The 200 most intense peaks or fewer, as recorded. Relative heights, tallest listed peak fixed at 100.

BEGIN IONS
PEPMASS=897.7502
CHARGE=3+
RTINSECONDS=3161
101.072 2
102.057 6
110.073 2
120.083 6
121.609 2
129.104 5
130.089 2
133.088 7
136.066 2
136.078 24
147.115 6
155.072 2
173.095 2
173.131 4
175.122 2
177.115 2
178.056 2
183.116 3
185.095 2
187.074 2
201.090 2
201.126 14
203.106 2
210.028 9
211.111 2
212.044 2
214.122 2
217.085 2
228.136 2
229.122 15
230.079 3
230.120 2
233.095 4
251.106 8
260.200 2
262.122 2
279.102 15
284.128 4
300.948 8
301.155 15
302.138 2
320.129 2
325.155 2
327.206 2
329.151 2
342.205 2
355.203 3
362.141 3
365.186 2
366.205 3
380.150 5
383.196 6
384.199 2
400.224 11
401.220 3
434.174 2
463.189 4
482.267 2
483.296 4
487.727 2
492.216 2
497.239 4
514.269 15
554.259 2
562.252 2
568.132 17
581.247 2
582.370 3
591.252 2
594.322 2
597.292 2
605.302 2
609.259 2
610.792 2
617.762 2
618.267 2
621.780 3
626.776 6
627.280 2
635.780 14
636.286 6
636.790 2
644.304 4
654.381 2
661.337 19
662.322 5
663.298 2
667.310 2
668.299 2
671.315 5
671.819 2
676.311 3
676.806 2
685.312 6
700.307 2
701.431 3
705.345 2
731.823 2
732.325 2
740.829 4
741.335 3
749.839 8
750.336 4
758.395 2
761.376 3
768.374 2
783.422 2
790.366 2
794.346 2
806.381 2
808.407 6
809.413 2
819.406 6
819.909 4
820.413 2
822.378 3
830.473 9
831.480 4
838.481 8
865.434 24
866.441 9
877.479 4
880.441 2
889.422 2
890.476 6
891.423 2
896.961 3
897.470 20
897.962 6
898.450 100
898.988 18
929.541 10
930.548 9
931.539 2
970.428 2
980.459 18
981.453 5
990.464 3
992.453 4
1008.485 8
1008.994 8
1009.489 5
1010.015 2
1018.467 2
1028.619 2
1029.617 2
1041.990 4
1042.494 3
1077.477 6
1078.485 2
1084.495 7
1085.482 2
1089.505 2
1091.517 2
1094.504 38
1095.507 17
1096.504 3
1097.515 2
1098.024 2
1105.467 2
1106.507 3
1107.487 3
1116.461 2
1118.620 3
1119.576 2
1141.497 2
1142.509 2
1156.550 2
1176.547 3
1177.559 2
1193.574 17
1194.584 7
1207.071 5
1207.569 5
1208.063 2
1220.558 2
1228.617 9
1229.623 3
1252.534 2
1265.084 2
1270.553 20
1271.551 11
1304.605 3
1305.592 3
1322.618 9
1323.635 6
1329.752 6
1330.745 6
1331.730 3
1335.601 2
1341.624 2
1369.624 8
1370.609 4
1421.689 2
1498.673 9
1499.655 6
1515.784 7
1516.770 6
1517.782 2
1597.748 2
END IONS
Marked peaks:
y1	147.115
y3	301.155
y4	400.224
y5	514.269
y6	661.337
y7	808.407
y8	865.434
y9	980.459
y10	1094.504
y11	1193.574
y11^2	597.292
y12	1322.618
y13	1421.689
y19^2	1041.990
y21^2	1156.550
y22^2	1207.071
b2	279.102
b3	380.150
b5	609.259
b7	822.378
b9	1084.495
b10	1141.497
b11	1270.553
b11^2	635.780
b12	1369.624
b12^2	685.312
b13	1498.673
b13^2	749.839
b14	1597.748
y1-18	129.104
y1-17	130.089
y3-17	284.128
y4-17	383.196
y5-17	497.239
y6-17	644.304
y10-17	1077.477
y11-17	1176.547
y12-18	1304.605
y12-17	1305.592
b3-18	362.141
b4-18	463.189
b5-18	591.252
b10-18^2	562.252
b11-18	1252.534
b11-18^2	626.776
b12-18^2	676.311
b13-18^2	740.829
b14-18^2	790.366
a2	251.106
a12	1341.624
int TT-18	185.095
int GE	187.074
int EV-28	201.126
int TT	203.106
int EV-18	211.111
int VN	214.122
int DT	217.085
int EV	229.122
int ND	230.079
int FN	262.122
int FDG	320.129
int VND	329.151
int NDGF	434.174
Imm-Q	101.072
Imm-E	102.057
Imm-F	120.083
Imm-Y	136.078
y4-17 iso1	384.199
b11-18^2 iso1	627.280
b11^2 iso1	636.286
b11^2 iso2	636.790
b13-18^2 iso1	741.335
b13^2 iso1	750.336
y7 iso1	809.413
y8 iso1	866.441
y19^2 iso1	1042.494
y10-17 iso1	1078.485
y10 iso1	1095.507
y10 iso2	1096.504
y10 iso3	1097.515
b10 iso1	1142.509
y11-17 iso1	1177.559
y11 iso1	1194.584
y22^2 iso1	1207.569
y22^2 iso2	1208.063
b11 iso1	1271.551
Match: YDTTQGRFDGEVEVNDGFFNVN(-nh3)GK (75%); alternatively another sequence or form (25%)
Precursor neutral mass: 2690.229 Da

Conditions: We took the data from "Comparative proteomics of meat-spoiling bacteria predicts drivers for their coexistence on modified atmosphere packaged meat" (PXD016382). Cleaved with trypsin. For these measurements the instrument was Q Exactive HF-X and fragmentation was done by HCD.